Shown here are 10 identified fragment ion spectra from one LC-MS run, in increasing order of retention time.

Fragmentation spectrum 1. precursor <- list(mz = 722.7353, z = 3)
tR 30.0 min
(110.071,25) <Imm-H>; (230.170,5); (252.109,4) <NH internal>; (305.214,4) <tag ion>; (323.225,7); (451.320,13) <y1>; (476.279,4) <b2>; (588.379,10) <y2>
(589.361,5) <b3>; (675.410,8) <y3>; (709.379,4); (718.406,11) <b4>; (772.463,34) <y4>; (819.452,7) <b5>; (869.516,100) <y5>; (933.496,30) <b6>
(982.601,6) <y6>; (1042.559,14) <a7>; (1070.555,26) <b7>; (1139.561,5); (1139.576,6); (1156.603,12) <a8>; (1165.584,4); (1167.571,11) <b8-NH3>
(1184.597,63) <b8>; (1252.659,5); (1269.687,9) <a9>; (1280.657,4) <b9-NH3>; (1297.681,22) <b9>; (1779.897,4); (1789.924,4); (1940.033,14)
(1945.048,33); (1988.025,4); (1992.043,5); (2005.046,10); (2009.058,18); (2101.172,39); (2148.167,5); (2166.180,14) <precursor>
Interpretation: [+304.2071]-GNIETNHNLPPSHK[+304.2071], probability 99%
PTMs: a TMTpro tag on the N-terminus and a TMTpro tag on K14
Elemental formula: C82[13C]14H154N24[15N]4O28
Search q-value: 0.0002
Source protein: Isocitrate dehydrogenase [NAD] subunit, mitochondrial (Idh3g, A0A8I6AU67)
Precursor neutral mass: 2165.184 Da

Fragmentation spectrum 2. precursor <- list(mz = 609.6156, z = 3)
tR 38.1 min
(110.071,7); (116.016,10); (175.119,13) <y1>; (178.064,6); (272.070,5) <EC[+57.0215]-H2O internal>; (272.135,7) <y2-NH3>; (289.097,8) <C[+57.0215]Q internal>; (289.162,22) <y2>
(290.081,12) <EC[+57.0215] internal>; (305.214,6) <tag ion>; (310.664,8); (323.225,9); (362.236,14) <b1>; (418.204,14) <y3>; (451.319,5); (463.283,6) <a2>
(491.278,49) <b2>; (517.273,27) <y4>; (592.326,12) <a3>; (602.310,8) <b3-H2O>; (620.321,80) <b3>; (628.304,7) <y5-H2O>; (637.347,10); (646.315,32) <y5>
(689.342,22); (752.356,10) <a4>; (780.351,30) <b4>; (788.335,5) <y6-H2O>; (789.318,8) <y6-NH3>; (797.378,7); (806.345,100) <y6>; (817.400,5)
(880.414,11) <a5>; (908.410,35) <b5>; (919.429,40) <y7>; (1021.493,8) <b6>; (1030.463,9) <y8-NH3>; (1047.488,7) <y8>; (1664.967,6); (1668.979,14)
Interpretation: [+304.2071]-GEEC[+57.0215]QLC[+57.0215]EVENR, probability 99%
PTMs: a TMTpro tag on the N-terminus, carbamidomethylation on C4 and carbamidomethylation on C7
Elemental formula: C66[13C]7H120N20[15N]2O28S2
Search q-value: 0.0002
Source protein: Attractin (Atrn, Q99J86)
Precursor neutral mass: 1825.825 Da

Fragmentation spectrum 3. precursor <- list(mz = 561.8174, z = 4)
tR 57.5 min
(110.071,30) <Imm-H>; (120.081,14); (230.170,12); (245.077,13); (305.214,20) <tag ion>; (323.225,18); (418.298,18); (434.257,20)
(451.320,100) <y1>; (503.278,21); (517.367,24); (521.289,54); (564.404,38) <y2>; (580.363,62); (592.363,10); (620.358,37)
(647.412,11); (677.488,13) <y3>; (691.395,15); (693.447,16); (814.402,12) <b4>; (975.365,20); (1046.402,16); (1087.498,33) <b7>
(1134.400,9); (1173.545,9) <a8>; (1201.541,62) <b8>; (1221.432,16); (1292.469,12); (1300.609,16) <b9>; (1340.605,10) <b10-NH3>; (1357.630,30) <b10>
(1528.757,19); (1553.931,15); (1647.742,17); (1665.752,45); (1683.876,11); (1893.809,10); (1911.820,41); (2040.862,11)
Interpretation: [+304.2071]-HNEETGDNVGPLIIK[+304.2071], probability 99%
PTMs: a TMTpro tag on the N-terminus and a TMTpro tag on K15
Elemental formula: C86[13C]14H164N22[15N]4O31
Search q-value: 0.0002
Source protein: CDGSH iron-sulfur domain-containing protein 1 (Cisd1, B0K020)
Precursor neutral mass: 2243.240 Da

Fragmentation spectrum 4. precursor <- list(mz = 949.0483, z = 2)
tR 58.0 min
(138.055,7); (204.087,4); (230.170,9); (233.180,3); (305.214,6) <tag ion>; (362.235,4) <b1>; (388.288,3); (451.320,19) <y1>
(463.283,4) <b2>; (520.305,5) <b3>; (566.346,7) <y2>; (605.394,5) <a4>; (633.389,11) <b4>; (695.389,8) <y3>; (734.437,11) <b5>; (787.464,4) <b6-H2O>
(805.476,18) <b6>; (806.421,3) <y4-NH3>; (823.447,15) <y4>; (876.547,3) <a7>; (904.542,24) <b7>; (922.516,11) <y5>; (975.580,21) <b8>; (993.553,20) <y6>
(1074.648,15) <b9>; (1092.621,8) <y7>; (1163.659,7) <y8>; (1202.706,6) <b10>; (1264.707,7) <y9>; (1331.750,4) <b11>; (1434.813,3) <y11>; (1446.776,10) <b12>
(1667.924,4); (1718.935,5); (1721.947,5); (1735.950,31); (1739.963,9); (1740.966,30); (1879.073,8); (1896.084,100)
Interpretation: [+304.2071]-GTGLTAVAVQEDK[+304.2071], probability 99%
PTMs: a TMTpro tag on the N-terminus and a TMTpro tag on K13
Elemental formula: C70[13C]14H143N17[15N]4O27
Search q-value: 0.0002
Precursor neutral mass: 1896.082 Da

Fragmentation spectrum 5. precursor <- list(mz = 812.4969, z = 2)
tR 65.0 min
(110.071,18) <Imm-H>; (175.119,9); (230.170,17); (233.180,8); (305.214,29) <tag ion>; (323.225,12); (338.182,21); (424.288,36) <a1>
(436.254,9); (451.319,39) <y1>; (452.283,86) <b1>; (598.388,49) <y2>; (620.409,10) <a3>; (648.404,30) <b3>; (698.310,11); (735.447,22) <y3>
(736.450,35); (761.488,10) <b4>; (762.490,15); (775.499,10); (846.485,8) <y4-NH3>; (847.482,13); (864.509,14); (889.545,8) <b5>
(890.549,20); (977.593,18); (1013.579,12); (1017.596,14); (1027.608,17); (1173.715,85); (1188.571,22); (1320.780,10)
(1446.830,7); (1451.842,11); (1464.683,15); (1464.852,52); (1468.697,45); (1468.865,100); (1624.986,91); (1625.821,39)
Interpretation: [+304.2071]-FPVIQHFK[+304.2071], probability 99%
PTMs: a TMTpro tag on the N-terminus and a TMTpro tag on K8
Elemental formula: C67[13C]14H124N14[15N]4O16
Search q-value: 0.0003
Source protein: Serine/threonine-protein phosphatase 2A activator (Ptpa, F7FF51)
Precursor neutral mass: 1622.979 Da

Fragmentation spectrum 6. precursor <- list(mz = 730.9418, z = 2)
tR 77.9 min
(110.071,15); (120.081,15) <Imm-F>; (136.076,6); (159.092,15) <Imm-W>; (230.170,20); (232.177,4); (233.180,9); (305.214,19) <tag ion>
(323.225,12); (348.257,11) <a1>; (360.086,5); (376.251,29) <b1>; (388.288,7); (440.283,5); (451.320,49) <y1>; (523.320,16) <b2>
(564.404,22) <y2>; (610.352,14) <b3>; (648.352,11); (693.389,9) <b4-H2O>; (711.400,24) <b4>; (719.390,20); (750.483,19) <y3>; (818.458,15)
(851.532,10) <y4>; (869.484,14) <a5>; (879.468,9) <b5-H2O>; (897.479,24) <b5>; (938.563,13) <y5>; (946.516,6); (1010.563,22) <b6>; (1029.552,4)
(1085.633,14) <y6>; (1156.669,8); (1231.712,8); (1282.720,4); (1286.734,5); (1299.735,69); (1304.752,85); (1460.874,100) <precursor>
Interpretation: [+304.2071]-AFSTWLK[+304.2071], probability 99%
PTMs: a TMTpro tag on the N-terminus and a TMTpro tag on K7
Elemental formula: C58[13C]14H111N11[15N]4O16
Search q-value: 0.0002
Source protein: Moesin (Msn, O35763)
Precursor neutral mass: 1459.869 Da

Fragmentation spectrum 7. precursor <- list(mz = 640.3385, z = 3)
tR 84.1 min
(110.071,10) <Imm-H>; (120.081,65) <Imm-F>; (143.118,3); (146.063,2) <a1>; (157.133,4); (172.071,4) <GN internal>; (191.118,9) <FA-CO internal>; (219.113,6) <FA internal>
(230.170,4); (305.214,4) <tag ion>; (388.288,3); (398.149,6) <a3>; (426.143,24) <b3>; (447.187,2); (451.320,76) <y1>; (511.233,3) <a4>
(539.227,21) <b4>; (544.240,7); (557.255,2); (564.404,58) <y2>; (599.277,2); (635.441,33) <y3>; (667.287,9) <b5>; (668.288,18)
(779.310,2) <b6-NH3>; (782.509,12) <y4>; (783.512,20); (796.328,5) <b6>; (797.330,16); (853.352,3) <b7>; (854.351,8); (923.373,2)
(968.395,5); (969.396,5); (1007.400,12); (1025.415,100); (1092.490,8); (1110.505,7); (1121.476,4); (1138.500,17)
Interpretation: [+42.0106]-MDHLQEGNGIFALK[+304.2071], probability 99%
PTMs: acetylation on the N-terminus and a TMTpro tag on K14
Elemental formula: C79[13C]7H136N20[15N]2O25S
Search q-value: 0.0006
Source protein: Serpin B6 (Serpinb6a, A0ABK0LM84)
Precursor neutral mass: 1917.994 Da

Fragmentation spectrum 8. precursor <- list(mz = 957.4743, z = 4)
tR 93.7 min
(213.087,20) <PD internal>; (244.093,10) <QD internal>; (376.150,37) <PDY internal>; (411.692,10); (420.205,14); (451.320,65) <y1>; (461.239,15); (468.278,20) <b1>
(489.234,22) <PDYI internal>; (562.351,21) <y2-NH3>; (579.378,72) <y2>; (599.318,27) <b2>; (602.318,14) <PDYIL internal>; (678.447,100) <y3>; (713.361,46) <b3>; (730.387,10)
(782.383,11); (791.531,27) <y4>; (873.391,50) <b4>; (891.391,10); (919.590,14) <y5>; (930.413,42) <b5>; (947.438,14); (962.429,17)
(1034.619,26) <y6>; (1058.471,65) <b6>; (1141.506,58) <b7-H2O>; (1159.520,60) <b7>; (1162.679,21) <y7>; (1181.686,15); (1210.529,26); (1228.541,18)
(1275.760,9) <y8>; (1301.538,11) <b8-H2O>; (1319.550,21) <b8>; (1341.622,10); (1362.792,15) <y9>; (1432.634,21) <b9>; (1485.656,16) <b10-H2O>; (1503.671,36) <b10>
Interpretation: [+304.2071]-YMNC[+57.0215]GQTC[+57.0215]IAPDYILC[+57.0215]EASLQDQIVQK[+304.2071], probability 99%
PTMs: a TMTpro tag on the N-terminus, carbamidomethylation on C4, carbamidomethylation on C8, carbamidomethylation on C16 and a TMTpro tag on K27
Elemental formula: C152[13C]14H266N38[15N]4O52S4
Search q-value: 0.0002
Source protein: Aldehyde dehydrogenase family 3 member A2 (Aldh3a2, A0A8I6AF13)
Precursor neutral mass: 3825.868 Da

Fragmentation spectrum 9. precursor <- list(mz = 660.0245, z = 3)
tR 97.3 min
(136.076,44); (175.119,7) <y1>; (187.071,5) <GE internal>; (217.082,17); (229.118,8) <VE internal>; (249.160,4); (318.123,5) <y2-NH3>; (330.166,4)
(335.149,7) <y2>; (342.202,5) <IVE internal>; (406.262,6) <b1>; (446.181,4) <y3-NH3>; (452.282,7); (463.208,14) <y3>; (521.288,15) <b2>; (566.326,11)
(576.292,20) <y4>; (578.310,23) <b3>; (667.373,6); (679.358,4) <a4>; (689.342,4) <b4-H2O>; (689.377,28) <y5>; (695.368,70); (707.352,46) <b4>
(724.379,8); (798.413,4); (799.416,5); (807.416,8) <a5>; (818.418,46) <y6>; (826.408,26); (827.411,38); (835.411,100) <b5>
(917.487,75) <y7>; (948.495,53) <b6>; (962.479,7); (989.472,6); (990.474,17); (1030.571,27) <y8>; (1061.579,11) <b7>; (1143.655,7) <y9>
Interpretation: [+304.2071]-TDGEQLIVEILQC[+57.0215]R, probability 99%
PTMs: a TMTpro tag on the N-terminus and carbamidomethylation on C13
Elemental formula: C78[13C]7H145N21[15N]2O28S
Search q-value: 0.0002
Source protein: Protein piccolo (Pclo, Q9JKS6)
Precursor neutral mass: 1977.052 Da

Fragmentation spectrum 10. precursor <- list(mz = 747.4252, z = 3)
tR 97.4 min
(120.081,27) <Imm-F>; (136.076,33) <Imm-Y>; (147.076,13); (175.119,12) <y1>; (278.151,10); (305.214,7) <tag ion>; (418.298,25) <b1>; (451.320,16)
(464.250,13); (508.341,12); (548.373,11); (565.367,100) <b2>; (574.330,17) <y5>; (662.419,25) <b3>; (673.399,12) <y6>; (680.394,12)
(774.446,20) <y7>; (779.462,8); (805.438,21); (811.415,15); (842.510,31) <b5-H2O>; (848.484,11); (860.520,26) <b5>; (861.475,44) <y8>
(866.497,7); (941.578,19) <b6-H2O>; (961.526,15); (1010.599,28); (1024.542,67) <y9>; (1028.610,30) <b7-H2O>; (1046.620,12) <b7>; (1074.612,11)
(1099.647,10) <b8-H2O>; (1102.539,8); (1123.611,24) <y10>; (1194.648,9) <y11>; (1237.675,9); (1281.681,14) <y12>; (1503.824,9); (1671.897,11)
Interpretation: [+304.2071]-IFPPTVSAVYSTVTQVAR, probability 99%
PTMs: a TMTpro tag on the N-terminus
Elemental formula: C97[13C]7H167N23[15N]2O29
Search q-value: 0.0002
Source protein: Eukaryotic translation initiation factor 4 gamma, 3 (Eif4g3, A0A8I6A378)
Precursor neutral mass: 2239.254 Da

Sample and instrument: Sampled organism(s): Rattus norvegicus. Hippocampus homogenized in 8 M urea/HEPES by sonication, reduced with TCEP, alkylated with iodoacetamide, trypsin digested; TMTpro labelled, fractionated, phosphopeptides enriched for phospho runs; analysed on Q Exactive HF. Experimental condition: material: hippocampus; time: young adult (8 weeks old at start); tmt mix: ethanol gavage and water gavage rats; fraction: 24. Digestion was done with trypsin. The peptides were measured on Q Exactive HF.